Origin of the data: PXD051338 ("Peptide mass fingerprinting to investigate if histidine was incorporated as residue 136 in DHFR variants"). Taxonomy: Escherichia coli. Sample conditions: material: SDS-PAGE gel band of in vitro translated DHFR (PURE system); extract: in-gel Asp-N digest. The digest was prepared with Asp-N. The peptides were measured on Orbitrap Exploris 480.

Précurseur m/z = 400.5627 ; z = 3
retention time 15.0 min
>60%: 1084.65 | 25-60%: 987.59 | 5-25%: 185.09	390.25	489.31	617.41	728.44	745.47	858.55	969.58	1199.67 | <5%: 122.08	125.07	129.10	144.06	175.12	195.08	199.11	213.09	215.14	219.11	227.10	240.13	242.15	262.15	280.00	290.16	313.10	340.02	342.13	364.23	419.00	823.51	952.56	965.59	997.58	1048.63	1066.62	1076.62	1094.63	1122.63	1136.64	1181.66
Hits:
1. DPEIQKVKSR | 99%
Calculated monoisotopic mass: 1198.6670 Da
Precursor mass error: -0.6 ppm
Intensity explained: 84%
Protein match: Keratin, type II cytoskeletal 1 (KRT1, P04264)
Position in protein: 170-179
Species: Homo sapiens
Neutral mass: 1198.666 Da
Assignments: 175.12 y1+ | 262.15 y2+ | 390.25 y3+ | 489.31 y4+ | 617.41 y5+ | 745.47 y6+ | 858.55 y7+ | 987.59 y8+ | 1084.65 y9+ | 213.09 b2+ | 342.13 b3+ | 728.44 y6-NH3+ | 364.23 y6-H2O++ | 969.58 y8-H2O+ | 195.08 b2-H2O+ | 185.09 a2+ | 1199.67 p+ | 199.11 int(PE-CO) | 227.10 int(PE) | 242.15 int(IQ)